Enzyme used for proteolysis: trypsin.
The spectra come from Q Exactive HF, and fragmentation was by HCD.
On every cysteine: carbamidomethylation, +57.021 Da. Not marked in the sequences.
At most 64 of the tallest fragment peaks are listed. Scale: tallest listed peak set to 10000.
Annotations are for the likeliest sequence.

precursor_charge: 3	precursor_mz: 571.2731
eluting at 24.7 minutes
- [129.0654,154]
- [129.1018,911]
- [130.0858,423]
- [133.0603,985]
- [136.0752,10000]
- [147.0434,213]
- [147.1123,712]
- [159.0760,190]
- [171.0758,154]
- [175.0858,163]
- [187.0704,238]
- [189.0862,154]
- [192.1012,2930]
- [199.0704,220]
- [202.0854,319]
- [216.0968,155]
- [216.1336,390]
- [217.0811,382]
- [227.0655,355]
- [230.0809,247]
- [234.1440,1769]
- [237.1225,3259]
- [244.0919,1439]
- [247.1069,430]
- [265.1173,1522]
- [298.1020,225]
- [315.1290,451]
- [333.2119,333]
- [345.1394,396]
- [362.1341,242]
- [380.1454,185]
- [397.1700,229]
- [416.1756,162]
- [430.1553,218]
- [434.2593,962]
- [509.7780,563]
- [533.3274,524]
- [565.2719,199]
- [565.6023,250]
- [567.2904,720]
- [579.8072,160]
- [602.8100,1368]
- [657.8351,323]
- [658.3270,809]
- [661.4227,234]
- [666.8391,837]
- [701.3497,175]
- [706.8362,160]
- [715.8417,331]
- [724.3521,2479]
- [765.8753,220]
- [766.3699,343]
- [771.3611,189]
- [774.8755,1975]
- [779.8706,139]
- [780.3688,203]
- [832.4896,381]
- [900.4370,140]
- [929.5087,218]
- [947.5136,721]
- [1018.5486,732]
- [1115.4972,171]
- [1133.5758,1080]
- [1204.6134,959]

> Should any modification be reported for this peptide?
Affirmative: formylation on S8.

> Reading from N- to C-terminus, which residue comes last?
Lysine (K)

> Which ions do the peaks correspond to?
129.1018 → y1-H2O
130.0858 → y1-NH3
136.0752 → imm. Y
147.1123 → y1
159.0760 → internal AD-CO
187.0704 → internal AD
189.0862 → internal TD-CO
199.0704 → internal TD-H2O
216.0968 → internal DQ-CO
216.1336 → y2-H2O
217.0811 → internal TD
234.1440 → y2
237.1225 → a2
244.0919 → internal DQ
247.1069 → b2-H2O
265.1173 → b2
315.1290 → internal DQA
333.2119 → y3
345.1394 → internal TDQ
362.1341 → b3-H2O
380.1454 → b3
416.1756 → internal TDQA
430.1553 → internal DQAD
434.2593 → y4
509.7780 → y10++
533.3274 → y5
565.2719 → precursor-H2O+++
565.6023 → precursor-NH3+++
567.2904 → y11++
602.8100 → y12++
657.8351 → y13-H2O++
658.3270 → y13-NH3++
661.4227 → y6
666.8391 → y13++
715.8417 → y14-NH3++
724.3521 → y14++
765.8753 → y15-H2O++
766.3699 → y15-NH3++
774.8755 → y15++
832.4896 → y8
929.5087 → y9-H2O
947.5136 → y9
1018.5486 → y10
1133.5758 → y11
1204.6134 → y12

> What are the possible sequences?
YTDQADAS(+27.99)GNKVTVSK
Estimated confidence: 90%
Alternative assignments: -

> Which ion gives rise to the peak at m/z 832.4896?
The peak at m/z 832.4896 is the ion y8, which here means the last 8 residues (GNKVTVSK), charge 1+.

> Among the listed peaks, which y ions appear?
y1, y2, y3, y4, y5, y6, y8, y9, y10, y11, y12, y13, y14 and y15.

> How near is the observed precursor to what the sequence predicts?
The calculated m/z comes out at 571.2760, for an error of -5.0 ppm.

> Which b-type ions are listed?
b2 and b3.